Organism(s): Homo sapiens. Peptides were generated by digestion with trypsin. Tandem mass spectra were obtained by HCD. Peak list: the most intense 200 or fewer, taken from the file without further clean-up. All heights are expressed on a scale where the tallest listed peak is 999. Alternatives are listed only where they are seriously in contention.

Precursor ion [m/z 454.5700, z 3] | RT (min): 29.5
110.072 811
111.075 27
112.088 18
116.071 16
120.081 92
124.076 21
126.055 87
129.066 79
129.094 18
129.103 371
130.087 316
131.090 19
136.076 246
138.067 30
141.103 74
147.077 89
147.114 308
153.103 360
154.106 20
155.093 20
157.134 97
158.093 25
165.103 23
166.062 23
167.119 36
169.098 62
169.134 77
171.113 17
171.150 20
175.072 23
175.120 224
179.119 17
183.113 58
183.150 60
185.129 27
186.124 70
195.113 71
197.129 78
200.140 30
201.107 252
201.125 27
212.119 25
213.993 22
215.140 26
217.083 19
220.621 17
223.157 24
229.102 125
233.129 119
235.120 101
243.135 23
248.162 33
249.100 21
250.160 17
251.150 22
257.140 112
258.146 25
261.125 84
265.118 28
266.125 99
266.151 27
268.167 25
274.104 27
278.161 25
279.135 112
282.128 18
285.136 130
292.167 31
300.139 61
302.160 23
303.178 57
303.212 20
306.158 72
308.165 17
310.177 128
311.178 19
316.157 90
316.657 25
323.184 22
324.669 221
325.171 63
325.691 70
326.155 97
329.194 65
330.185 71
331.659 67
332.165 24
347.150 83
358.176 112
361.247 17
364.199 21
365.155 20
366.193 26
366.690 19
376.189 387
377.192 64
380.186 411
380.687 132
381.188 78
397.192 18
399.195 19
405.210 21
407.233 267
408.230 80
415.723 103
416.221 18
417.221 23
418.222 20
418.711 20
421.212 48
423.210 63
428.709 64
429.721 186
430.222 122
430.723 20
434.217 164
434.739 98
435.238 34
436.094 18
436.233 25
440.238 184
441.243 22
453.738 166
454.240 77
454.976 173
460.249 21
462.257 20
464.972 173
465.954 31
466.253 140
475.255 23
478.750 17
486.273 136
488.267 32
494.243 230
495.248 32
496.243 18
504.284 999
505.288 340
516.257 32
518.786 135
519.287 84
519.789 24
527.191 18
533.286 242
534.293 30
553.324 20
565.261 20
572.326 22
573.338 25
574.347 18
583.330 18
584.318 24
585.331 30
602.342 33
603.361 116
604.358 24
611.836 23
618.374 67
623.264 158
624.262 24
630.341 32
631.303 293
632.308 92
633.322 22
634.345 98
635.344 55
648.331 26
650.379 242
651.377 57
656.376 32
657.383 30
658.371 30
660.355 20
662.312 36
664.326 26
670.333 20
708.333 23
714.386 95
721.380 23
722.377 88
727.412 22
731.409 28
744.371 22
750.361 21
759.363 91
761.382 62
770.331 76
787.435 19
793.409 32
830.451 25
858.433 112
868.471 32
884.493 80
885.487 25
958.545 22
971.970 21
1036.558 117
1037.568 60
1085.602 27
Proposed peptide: PPMPAHQVPPYK
ID confidence: very likely
PTMs: none
Error: -5.9 ppm
Backbone bonds with an ion: 10 of 11
Protein match: Spermatogenesis-associated protein 13 (SPATA13, Q96N96)
Position in protein: 53-64
Neutral mass: 1360.688 Da
Residues the ladder does not order: none
Interpreted peaks:
imm. H: 110.072
imm. H M+1: 111.075
y1-H2O: 129.103
y1-NH3: 130.087
y1-NH3 M+1: 131.090
imm. Y: 136.076
int(PA-CO): 141.103
y2-NH3++: 147.077
y1: 147.114
a2: 167.119
int(PA): 169.098
int(VP-CO): 169.134
b2: 195.113
int(VP): 197.129
int(PM-CO): 201.107
int(PM): 229.102
int(PY-CO): 233.129
int(PY): 261.125
int(HQ): 266.125
y2-H2O: 292.167
int(MPA): 300.139
int(PAH): 306.158
y2: 310.177
y2 M+1: 311.178
b6++: 316.157
b6++ M+1: 316.657
b3: 326.155
int(PPY): 358.176
b7++: 380.186
b7++ M+1: 380.687
b7++ M+2: 381.188
int(PMPA): 397.192
y3: 407.233
b8-NH3++: 421.212
b4: 423.210
b8++: 429.721
b8++ M+1: 430.222
b8++ M+2: 430.723
int(PAHQ): 434.217
y7++: 434.739
y7++ M+1: 435.238
int(AHQV): 436.233
a5: 466.253
y4-H2O: 486.273
b5: 494.243
b5 M+1: 495.248
y4: 504.284
y4 M+1: 505.288
y9++: 518.786
y9++ M+1: 519.287
y9++ M+2: 519.789
int(PAHQV): 533.286
int(PAHQV) M+1: 534.293
y5: 603.361
int(PAHQVP): 630.341
b6: 631.303
b6 M+1: 632.308
int(PMPAHQ): 662.312
y6-NH3: 714.386
y6: 731.409
b7: 759.363
b8: 858.433
y7: 868.471
y9: 1036.558
y9 M+1: 1037.568